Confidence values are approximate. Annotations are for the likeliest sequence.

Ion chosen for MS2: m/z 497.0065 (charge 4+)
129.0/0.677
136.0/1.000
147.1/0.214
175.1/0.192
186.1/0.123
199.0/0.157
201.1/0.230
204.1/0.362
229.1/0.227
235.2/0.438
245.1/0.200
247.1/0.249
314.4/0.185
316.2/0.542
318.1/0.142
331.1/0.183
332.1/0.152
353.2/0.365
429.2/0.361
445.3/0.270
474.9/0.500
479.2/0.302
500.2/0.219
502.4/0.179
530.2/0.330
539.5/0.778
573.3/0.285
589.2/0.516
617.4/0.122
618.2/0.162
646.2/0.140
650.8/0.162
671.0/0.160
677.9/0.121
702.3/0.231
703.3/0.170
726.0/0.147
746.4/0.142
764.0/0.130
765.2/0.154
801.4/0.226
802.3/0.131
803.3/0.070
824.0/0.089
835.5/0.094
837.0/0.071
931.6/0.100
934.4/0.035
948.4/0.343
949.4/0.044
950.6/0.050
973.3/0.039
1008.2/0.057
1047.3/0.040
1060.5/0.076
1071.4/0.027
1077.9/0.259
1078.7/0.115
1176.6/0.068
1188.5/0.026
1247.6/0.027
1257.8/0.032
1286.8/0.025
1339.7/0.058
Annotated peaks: y(1) at 147.1, y(2) at 204.1, y(4) at 445.3, y(5) at 573.3, y(6) at 702.3, y(7) at 801.4, y(8) at 948.4, y(8)²⁺ at 474.9, y(9)²⁺ at 539.5, y(10) at 1176.6, y(10)²⁺ at 589.2, y(11) at 1339.7, y(14)²⁺ at 835.5, b(2) at 245.1, b(3) at 316.2, b(6) at 646.2, y(1)-H2O at 129.0, y(2)-H2O at 186.1, y(9)-NH3 at 1060.5, b(4)-H2O at 429.2, b(5)-H2O at 500.2, a(6) at 618.2, Y immonium at 136.0, y(7) 13C at 802.3, y(8) 13C at 949.4
Candidate peptides:
#1 EDAMAQYVEFVEKLKGK | 99%
PTMs: none
Elemental formula: C89H141N21O28S
Precursor mass error: -0.3 ppm
Explained intensity: 57%
Bonds covered: 12 of 16
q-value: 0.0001
Observed mass: 1983.997 Da
Order not shown by the fragments: E1-D2, M4-Q6, L14-K15

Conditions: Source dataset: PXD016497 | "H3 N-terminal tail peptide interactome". The material is from Xenopus laevis. The sample: material: egg extract; extract: biotinylated H3.3 N-terminal tail peptide pull-down, streptavidin beads. The digest was prepared with trypsin. For these measurements the instrument was Orbitrap Fusion and fragmentation was done by HCD. Expect fragment mass errors of up to 0.5 m/z.